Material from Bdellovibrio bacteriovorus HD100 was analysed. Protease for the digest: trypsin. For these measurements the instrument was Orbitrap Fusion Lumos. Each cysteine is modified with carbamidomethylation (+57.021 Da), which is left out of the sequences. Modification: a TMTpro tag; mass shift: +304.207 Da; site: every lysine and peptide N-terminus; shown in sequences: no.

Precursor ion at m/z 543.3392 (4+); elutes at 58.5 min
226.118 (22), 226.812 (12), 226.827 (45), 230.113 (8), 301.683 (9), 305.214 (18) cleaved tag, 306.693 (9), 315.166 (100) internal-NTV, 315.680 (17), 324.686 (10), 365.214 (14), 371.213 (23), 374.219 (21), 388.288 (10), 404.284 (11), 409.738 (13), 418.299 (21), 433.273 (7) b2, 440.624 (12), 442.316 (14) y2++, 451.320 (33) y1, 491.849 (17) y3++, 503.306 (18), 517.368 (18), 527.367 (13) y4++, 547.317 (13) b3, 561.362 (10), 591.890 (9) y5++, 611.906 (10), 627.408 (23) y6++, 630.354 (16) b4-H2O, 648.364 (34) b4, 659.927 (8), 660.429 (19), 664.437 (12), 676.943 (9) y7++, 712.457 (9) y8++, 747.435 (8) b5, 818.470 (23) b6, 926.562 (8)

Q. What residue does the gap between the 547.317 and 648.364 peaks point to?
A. Difference 101.047, in line with threonine (T) (residue mass 101.048).

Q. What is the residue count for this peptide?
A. 13 residues.

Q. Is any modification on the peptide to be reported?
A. No.

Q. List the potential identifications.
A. GANTVAVAEAVKK (very high, 99%)

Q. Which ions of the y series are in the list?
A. y1, y2, y3, y4, y5, y6, y7 and y8.